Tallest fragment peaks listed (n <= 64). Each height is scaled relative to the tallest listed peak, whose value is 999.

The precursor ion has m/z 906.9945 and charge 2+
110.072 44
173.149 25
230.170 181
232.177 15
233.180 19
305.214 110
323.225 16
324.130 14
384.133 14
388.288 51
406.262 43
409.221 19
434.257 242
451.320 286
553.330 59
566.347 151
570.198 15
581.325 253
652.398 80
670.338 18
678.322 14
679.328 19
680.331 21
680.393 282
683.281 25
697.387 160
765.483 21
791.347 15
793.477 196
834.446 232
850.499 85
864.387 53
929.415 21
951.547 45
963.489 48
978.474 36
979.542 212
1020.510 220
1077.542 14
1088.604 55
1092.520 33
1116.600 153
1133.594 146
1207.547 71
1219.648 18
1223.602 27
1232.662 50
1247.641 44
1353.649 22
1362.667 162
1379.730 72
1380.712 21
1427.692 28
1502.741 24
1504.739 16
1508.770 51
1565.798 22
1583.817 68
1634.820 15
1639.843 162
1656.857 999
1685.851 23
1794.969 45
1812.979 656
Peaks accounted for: y1 +K[+304.2071] 451.320, y2 +D 566.347, y3 +M 697.387, y4 +H 834.446, y5 +E 963.489, y6 +G 1020.510, y7 +L 1133.594, y8 +V 1232.662, y9 +F 1379.730, b1 +[+304.2071]-E 434.257, b2 +F 581.325, b3 +V 680.393, b4 +L 793.477, b5 +G 850.499, b6 +E 979.542, b7 +H 1116.600, b8 +M 1247.641, b9 +D 1362.667, a1 406.262, a2 553.330, a3 652.398, a4 765.483, a6 951.547, a7 1088.604, a8 1219.648, p 1812.979, internal GEH 324.130, internal HMD 384.133, immonium H 110.072, tag ion 305.214
ID: [+304.2071]-EFVLGEHMDK[+304.2071]
Confidence: confident, 99%
Mods: a TMTpro tag on the N-terminus and a TMTpro tag on K10
Monoisotopic mass: 1811.9737 Da
Share of listed intensity explained: 65%
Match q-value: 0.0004
Source protein: 3-hydroxyisobutyryl-CoA hydrolase (HIBCH, A0A9F2N7M6)
Position in protein: 261-270
Organism: Python bivittatus
Observed mass: 1811.974 Da

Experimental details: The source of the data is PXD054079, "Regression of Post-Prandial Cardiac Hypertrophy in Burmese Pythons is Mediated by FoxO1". Source species: Python bivittatus. The sample: material: heart ventricle tissue; mixed: pooled feeding timepoints (TMT multiplex). The digestion used trypsin. The experiment used Q Exactive HF-X as its mass spectrometer. Fragment m/z values are singly charged equivalents where a charge could be assigned, and as recorded otherwise.